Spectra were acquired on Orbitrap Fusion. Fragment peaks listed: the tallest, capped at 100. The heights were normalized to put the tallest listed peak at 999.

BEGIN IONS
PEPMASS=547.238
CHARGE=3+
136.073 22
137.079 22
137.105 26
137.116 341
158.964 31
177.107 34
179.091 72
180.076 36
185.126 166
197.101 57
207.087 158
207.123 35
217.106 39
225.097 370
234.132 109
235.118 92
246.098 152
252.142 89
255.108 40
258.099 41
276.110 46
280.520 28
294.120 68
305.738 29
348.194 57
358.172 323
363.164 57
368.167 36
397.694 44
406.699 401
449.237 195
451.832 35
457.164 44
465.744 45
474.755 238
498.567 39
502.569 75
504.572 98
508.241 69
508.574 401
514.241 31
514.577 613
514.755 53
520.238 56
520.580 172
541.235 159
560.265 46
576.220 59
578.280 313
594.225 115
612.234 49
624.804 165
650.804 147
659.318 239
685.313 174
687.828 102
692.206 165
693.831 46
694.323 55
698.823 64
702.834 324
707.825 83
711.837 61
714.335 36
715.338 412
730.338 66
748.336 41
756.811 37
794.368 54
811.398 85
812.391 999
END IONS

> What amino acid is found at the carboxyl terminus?
R, arginine.

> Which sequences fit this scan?
#1 HSS[Phospho]GQDK[Label:13C(6)15N(2)]PHETYR[Label:13C(6)15N(4)], probability 0.98

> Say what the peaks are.
immonium Y 136.073
y1 185.126
a2 197.101
b2-H2O 207.087
internal-PH-CO 207.123
b2 225.097
internal-PH 235.118
internal-DK[Label:13C(6)15N(2)] 252.142
b3-H3PO4 294.120
y2 348.194
y5++ 358.172
y6-H2O++ 397.694
y6++ 406.699
y3 449.237
y7-H2O++ 465.744
y7++ 474.755
prec-H3PO4+++ 514.577
prec-H2O+++ 541.235
y4-H2O 560.265
y4 578.280
b6-H3PO4 594.225
y10++ 624.804
y11-H3PO4++ 659.318
b6 692.206
y12-H3PO4++ 702.834
y5 715.338
b7-H3PO4 730.338
y6 812.391

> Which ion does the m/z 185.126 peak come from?
The ion observed at m/z 185.126 is y1. It represents the last residue (R), charge 1+.

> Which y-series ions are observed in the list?
y1, y2, y3, y4, y5, y6, y7 and y10.

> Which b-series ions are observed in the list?
b2 and b6.

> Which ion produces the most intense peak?
m/z 812.391, ion y6, the last 6 residues (PHETYR), charge 1+.